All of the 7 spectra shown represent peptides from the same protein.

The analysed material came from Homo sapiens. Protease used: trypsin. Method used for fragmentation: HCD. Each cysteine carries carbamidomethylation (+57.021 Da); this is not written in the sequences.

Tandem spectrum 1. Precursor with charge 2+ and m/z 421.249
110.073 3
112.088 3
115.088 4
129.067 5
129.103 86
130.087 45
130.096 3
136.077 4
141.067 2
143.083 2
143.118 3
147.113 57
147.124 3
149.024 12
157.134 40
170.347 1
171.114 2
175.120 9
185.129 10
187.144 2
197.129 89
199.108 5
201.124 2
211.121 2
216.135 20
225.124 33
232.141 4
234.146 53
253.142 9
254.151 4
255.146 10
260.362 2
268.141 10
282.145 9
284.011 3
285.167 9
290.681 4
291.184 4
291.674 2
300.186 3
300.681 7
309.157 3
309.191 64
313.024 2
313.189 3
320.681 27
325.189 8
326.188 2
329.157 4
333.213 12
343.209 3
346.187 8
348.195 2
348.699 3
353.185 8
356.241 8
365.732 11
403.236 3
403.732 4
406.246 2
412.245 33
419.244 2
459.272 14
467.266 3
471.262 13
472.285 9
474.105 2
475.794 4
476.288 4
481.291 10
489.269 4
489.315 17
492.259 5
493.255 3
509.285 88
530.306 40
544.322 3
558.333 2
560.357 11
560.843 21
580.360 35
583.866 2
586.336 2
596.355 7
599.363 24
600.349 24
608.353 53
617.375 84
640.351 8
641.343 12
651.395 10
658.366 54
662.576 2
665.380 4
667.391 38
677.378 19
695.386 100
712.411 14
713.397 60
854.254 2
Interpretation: (-17.03)-QLGARVSK - 0.99
Fragment annotation:
147.113 → y1
234.146 → y2
333.213 → y3
489.315 → y4
560.357 → y5
617.375 → y6
309.191 → y6^2+
365.732 → y7^2+
225.124 → b2
282.145 → b3
353.185 → b4
509.285 → b5
255.146 → b5^2+
608.353 → b6
695.386 → b7
348.195 → b7^2+
129.103 → y1-H2O
130.087 → y1-NH3
216.135 → y2-H2O
472.285 → y4-NH3
599.363 → y6-H2O
600.349 → y6-NH3
300.186 → y6-H2O^2+
300.681 → y6-NH3^2+
492.259 → b5-NH3
677.378 → b7-H2O
197.129 → a2
254.151 → a3
325.189 → a4
481.291 → a5
580.360 → a6
667.391 → a7
412.245 → parent-H2O^2+
129.067 → internal GA
143.118 → internal LG-CO
171.114 → internal LG
285.167 → internal GAR
343.209 → internal RVS
112.088 → immonium R-NH3

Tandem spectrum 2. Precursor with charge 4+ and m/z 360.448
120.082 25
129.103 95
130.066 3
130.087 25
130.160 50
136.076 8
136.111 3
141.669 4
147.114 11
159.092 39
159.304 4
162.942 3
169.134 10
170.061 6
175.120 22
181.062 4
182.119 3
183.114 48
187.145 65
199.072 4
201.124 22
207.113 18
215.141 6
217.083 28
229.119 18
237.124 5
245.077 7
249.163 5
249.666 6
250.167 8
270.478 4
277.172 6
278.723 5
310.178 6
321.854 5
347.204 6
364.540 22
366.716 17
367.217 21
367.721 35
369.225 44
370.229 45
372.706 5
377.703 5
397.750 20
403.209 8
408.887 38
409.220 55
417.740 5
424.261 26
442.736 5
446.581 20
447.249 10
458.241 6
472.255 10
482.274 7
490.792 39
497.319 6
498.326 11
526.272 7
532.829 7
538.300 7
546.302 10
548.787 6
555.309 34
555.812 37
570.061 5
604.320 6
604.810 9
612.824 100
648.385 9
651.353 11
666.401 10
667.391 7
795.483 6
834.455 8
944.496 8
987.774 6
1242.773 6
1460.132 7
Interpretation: TLDEWKRVTYK - 0.99
Fragment annotation:
147.114 → y1
310.178 → y2
666.401 → y5
397.750 → y6^2+
490.792 → y7^2+
555.309 → y8^2+
612.824 → y9^2+
408.887 → y9^3+
446.581 → y10^3+
215.141 → b2
129.103 → y1-H2O
130.087 → y1-NH3
648.385 → y5-H2O
482.274 → y7-NH3^2+
546.302 → y8-H2O^2+
604.320 → y9-NH3^2+
187.145 → a2
136.076 → immonium Y
159.092 → immonium W
409.220 → y9^3+ isotope
555.812 → y8^2+ isotope

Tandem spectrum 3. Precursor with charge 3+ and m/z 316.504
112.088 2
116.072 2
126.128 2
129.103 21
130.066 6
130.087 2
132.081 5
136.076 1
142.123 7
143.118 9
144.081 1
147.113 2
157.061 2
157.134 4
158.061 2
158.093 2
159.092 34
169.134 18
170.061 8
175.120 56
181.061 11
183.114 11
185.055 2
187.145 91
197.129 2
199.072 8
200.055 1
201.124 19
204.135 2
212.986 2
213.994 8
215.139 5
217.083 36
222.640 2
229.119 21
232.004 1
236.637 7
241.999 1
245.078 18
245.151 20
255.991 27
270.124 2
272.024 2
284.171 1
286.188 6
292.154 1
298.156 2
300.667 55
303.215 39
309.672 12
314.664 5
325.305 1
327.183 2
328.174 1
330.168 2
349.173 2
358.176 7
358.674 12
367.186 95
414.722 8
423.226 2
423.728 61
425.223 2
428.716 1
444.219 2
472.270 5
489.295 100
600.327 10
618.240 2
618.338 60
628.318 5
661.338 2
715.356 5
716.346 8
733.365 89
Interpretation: TLDEWKR - 0.99
Fragment annotation:
175.120 → y1
303.215 → y2
489.295 → y3
245.151 → y3^2+
618.338 → y4
309.672 → y4^2+
733.365 → y5
367.186 → y5^2+
423.728 → y6^2+
215.139 → b2
330.168 → b3
158.093 → y1-NH3
286.188 → y2-NH3
472.270 → y3-NH3
236.637 → y3-NH3^2+
600.327 → y4-H2O
300.667 → y4-H2O^2+
715.356 → y5-H2O
358.674 → y5-NH3^2+
414.722 → y6-H2O^2+
197.129 → b2-H2O
187.145 → a2
201.124 → internal LD-CO
217.083 → internal DE-CO
229.119 → internal LD
245.078 → internal DE
112.088 → immonium R-NH3
159.092 → immonium W

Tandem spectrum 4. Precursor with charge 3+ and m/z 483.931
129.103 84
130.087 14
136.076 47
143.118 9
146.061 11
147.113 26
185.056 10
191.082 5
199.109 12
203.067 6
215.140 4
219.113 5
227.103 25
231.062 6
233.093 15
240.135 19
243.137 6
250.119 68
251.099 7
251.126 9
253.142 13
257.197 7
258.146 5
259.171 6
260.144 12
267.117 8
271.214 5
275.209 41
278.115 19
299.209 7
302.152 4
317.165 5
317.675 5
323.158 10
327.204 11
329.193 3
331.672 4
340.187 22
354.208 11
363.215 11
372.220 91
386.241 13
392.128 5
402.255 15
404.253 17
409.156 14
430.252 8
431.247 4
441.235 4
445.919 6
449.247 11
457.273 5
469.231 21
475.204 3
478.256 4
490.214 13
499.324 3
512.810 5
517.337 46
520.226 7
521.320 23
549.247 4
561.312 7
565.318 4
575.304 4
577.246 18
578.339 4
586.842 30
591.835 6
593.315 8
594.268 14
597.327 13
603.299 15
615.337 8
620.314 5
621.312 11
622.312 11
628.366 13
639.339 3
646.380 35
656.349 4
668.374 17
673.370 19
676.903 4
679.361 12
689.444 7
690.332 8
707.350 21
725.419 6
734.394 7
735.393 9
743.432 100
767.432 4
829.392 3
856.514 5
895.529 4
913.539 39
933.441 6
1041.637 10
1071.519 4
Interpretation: NYMKGLPELEKK - 0.99
Fragment annotation:
147.113 → y1
275.209 → y2
404.253 → y3
517.337 → y4
259.171 → y4^2+
646.380 → y5
743.432 → y6
372.220 → y6^2+
856.514 → y7
913.539 → y8
457.273 → y8^2+
1041.637 → y9
521.320 → y9^2+
586.842 → y10^2+
668.374 → y11^2+
445.919 → y11^3+
278.115 → b2
409.156 → b3
594.268 → b5
129.103 → y1-H2O
130.087 → y1-NH3
257.197 → y2-H2O
386.241 → y3-H2O
499.324 → y4-H2O
628.366 → y5-H2O
725.419 → y6-H2O
363.215 → y6-H2O^2+
895.529 → y8-H2O
512.810 → y9-NH3^2+
392.128 → b3-NH3
520.226 → b4-NH3
577.246 → b5-NH3
690.332 → b6-NH3
250.119 → a2
478.256 → parent-NH3^3+
199.109 → internal PE-CO
215.140 → internal EL-CO
227.103 → internal PE
240.135 → internal EK-H2O
243.137 → internal EL
258.146 → internal EK
260.144 → internal MK
299.209 → internal KGL
317.165 → internal MKG
340.187 → internal LPE
430.252 → internal MKGL
469.231 → internal PELE
597.327 → internal PELEK
136.076 → immonium Y

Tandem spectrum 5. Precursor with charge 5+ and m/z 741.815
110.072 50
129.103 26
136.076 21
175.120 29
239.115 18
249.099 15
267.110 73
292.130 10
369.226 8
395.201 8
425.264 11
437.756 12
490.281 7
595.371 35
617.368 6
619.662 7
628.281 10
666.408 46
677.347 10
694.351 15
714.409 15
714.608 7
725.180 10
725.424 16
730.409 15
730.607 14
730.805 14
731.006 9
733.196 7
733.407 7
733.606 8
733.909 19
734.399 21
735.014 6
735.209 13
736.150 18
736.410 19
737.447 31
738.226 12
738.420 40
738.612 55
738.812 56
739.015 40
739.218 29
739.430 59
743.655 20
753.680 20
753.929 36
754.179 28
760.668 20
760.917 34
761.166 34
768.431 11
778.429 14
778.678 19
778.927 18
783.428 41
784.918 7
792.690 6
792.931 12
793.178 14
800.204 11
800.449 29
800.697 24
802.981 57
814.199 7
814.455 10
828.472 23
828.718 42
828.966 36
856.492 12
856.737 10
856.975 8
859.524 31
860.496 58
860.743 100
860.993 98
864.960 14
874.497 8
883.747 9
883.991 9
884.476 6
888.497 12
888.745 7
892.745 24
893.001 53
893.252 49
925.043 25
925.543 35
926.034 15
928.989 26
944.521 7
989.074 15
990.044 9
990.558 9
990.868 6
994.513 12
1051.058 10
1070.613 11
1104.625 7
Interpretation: HEKLGEDRIQFLVYQMLKGLRYIHAAGIIHR - 0.99
Fragment annotation:
175.120 → y1
425.264 → y3
595.371 → y5
666.408 → y6
737.447 → y7
369.226 → y7^2+
874.497 → y8
437.756 → y8^2+
802.981 → y14^2+
859.524 → y15^2+
925.043 → y16^2+
989.074 → y17^2+
1070.613 → y18^2+
267.110 → b2
395.201 → b3
694.351 → b6
677.347 → b11^2+
783.428 → b13^2+
864.960 → b14^2+
928.989 → b15^2+
619.662 → b15^3+
994.513 → b16^2+
1051.058 → b17^2+
944.521 → b23^3+
249.099 → b2-H2O
490.281 → b4-H2O
239.115 → a2
110.072 → immonium H
136.076 → immonium Y
925.543 → y16^2+ isotope

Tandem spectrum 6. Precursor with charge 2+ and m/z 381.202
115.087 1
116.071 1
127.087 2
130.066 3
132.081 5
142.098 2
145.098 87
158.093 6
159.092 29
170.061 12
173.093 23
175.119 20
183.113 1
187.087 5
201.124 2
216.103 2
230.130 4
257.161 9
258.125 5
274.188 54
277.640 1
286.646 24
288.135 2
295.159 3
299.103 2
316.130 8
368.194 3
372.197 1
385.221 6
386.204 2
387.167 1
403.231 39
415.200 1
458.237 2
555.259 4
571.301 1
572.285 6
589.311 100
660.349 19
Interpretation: TAWEVR - 0.99
Fragment annotation:
175.119 → y1
274.188 → y2
403.231 → y3
589.311 → y4
295.159 → y4^2+
660.349 → y5
173.093 → b2
158.093 → y1-NH3
257.161 → y2-NH3
385.221 → y3-H2O
386.204 → y3-NH3
571.301 → y4-H2O
572.285 → y4-NH3
286.646 → y4-NH3^2+
145.098 → a2
372.197 → parent-H2O^2+
230.130 → internal AW-CO
258.125 → internal AW
288.135 → internal WE-CO
316.130 → internal WE
387.167 → internal AWE
415.200 → internal WEV
159.092 → immonium W

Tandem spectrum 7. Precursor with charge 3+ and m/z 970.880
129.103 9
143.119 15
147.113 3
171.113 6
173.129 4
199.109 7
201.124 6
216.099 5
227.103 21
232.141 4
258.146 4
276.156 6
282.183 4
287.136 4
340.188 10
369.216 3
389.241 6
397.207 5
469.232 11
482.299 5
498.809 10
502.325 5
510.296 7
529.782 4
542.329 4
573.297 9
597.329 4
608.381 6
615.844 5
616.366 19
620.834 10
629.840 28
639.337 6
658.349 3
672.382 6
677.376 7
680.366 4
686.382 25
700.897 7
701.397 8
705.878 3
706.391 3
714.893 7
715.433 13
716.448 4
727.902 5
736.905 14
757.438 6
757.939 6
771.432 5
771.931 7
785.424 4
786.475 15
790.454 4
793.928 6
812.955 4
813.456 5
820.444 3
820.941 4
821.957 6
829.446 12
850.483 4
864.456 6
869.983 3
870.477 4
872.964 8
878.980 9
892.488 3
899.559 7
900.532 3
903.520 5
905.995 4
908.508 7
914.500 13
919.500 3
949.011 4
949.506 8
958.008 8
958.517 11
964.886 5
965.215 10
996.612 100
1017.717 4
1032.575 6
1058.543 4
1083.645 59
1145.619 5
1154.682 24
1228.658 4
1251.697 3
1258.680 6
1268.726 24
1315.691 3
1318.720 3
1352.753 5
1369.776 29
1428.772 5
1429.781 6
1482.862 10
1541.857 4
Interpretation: GLPELEKKDFASILTNASPLAVNLLEK - 0.99
Fragment annotation:
147.113 → y1
276.156 → y2
389.241 → y3
502.325 → y4
616.366 → y5
715.433 → y6
786.475 → y7
899.559 → y8
996.612 → y9
498.809 → y9^2+
1083.645 → y10
542.329 → y10^2+
1154.682 → y11
1268.726 → y12
1369.776 → y13
1482.862 → y14
171.113 → b2
397.207 → b4
510.296 → b5
639.337 → b6
1228.658 → b11
1315.691 → b12
658.349 → b12^2+
1428.772 → b13
714.893 → b13^2+
1541.857 → b14
771.432 → b14^2+
821.957 → b15^2+
878.980 → b16^2+
914.500 → b17^2+
958.008 → b18^2+
129.103 → y1-H2O
258.146 → y2-H2O
1251.697 → y12-NH3
1352.753 → y13-NH3
812.955 → b15-H2O^2+
869.983 → b16-H2O^2+
949.011 → b18-H2O^2+
949.506 → b18-NH3^2+
143.119 → a2
369.216 → a4
482.299 → a5
964.886 → parent-H2O^3+
173.129 → internal SI-CO
199.109 → internal PE-CO
201.124 → internal SI
216.099 → internal TN
227.103 → internal PE
282.183 → internal PLA
287.136 → internal TNA
340.188 → internal LPE
469.232 → internal PELE
597.329 → internal PELEK
608.381 → internal PLAVNL
771.931 → b14^2+ isotope
813.456 → b15-H2O^2+ isotope
870.477 → b16-H2O^2+ isotope
958.517 → b18^2+ isotope
965.215 → parent-H2O^3+ isotope
1429.781 → b13 isotope

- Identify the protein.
  Mitogen-activated protein kinase 12 (MAPK12, P53778).

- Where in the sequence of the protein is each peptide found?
  TAWEVR (19-24), HEKLGEDRIQFLVYQMLKGLRYIHAAGIIHR (122-152), NYMKGLPELEKK (260-271), GLPELEKKDFASILTNASPLAVNLLEK (264-290), TLDEWKR (336-342), TLDEWKRVTYK (336-346), QLGARVSK (356-363).

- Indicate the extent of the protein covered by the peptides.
  Residue count: 87 covered of 367 total (24%).